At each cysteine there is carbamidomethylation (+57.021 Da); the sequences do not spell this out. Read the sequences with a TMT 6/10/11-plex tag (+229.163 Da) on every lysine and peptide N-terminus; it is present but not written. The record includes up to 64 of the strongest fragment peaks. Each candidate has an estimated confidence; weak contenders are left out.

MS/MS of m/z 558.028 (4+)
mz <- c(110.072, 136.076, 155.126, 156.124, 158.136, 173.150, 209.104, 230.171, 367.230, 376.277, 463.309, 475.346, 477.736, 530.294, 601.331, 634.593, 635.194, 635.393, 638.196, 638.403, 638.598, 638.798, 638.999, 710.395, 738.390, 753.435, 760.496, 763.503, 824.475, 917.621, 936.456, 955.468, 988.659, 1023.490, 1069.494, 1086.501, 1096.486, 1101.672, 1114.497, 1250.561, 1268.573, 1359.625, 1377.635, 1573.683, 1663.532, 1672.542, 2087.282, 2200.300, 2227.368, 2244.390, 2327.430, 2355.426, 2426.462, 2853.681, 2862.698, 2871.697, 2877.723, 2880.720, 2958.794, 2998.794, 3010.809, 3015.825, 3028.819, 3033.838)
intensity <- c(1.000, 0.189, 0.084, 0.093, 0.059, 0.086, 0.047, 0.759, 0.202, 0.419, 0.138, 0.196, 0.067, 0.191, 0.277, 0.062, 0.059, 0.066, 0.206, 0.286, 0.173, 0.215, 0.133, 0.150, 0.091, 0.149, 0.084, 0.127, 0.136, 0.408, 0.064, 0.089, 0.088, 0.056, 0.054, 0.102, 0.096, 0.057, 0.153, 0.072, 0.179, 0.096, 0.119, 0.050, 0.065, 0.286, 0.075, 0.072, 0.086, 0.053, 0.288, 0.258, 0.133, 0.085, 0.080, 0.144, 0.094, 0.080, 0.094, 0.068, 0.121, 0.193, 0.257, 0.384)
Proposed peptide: HYAHTDCPGHADYVK
Match confidence: almost certain
Next best: none
Molecular formula: C93[13C]8H147N25[15N]2O28S | Bonds covered: 12 of 14 | From protein: Elongation factor Tu, mitochondrial (TUFM, P49411) | Residues the ladder does not order: T5-D6, P8-G9
Ions assigned: H immonium at 110.072, Y immonium at 136.076, cleaved tag at 230.171, b1 at 367.230, y1 at 376.277, y2 at 475.346, b6^2 at 477.736, b2 at 530.294, b3 at 601.331, y3 at 638.403, a4 at 710.395, b4 at 738.390, y4 at 753.435, y5 at 824.475, b6-H2O at 936.456, a7 at 1086.501, b7-H2O at 1096.486, b7 at 1114.497, b9-H2O at 1250.561, b9 at 1268.573, b12-H2O at 1573.683

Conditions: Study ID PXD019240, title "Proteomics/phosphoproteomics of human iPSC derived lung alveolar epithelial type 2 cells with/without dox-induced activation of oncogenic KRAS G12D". The sample derives from Homo sapiens. Proteolysis: trypsin. Which instrument? Q Exactive HF-X. Where isotope peaks gave a fragment's charge, it was converted to its singly charged m/z.